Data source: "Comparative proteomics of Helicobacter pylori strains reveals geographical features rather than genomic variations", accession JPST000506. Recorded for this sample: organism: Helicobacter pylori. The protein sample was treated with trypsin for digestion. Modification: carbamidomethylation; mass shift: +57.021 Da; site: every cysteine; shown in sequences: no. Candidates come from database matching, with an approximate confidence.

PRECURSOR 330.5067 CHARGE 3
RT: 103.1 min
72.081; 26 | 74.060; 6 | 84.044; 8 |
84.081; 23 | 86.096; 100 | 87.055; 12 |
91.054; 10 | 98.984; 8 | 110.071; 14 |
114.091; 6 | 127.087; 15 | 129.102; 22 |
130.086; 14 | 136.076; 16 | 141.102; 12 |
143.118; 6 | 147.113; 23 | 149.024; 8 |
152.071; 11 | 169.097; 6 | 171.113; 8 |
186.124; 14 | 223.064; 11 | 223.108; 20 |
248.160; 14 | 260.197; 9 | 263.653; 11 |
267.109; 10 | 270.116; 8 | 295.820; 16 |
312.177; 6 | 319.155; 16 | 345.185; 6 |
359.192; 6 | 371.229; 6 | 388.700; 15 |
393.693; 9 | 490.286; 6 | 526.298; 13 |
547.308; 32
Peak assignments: 72.081 [imm. V]; 74.060 [y1++]; 84.044 [imm. E-H2O]; 84.081 [imm. K-NH3]; 86.096 [imm. L/I]; 87.055 [a1]; 110.071 [imm. H]; 129.102 [y1-H2O]; 130.086 [y1-NH3]; 136.076 [imm. Y]; 147.113 [y1]; 186.124 [a2]; 260.197 [y2]; 263.653 [y4++]; 267.109 [internal HE]; 345.185 [y5++]; 371.229 [y3-H2O]; 388.700 [y6++]; 526.298 [y4]
Putative peptide: NVSYHEIK [confident]
Calculated monoisotopic mass: 988.4978 Da
Intensity explained: 60%
Bonds covered: 5 of 7
Source protein: ATP-dependent zinc metalloprotease FtsH (ftsH, P71408)
Species: Helicobacter pylori
Observed mass: 988.498 Da
Residues whose order the peaks leave open: N1-V2, H5-E6